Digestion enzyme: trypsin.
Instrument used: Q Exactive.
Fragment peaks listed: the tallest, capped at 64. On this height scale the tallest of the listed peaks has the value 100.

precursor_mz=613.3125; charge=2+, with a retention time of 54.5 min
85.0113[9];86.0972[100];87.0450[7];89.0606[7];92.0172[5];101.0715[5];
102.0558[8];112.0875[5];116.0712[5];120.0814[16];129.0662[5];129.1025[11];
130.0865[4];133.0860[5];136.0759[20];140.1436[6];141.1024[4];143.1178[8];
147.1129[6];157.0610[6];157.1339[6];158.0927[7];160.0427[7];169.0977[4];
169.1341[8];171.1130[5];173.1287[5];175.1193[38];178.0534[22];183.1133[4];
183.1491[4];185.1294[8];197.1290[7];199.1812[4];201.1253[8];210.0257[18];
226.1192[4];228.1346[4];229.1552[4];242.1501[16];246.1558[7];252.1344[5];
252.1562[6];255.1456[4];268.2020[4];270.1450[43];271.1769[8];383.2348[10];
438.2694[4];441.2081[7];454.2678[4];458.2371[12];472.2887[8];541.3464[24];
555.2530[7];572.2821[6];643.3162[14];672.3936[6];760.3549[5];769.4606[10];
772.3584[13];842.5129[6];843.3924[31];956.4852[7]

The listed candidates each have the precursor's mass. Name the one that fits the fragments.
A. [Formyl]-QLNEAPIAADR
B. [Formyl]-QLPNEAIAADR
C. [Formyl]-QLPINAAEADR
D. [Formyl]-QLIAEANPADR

Best fit: D

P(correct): 90%
Peaks accounted for: 86.0972 [immonium L/I], 270.1450 [b2], 175.1193 [y1], 843.3924 [y8], 242.1501 [a2], 643.3162 [y6], 772.3584 [y7], 458.2371 [y4], 383.2348 [b3], 102.0558 [immonium E], 185.1294 [IA internal], 956.4852 [y9], 158.0927 [y1-NH3], 441.2081 [y4-NH3], 555.2530 [y5-NH3], 157.0610 [b1], 572.2821 [y5], 157.1339 [IA-CO internal], 101.0715 [immonium Q], 129.0662 [a1], 112.0875 [immonium R-NH3], 252.1344 [b2-H2O], 454.2678 [b4], 169.0977 [PA internal], 141.1024 [PA-CO internal]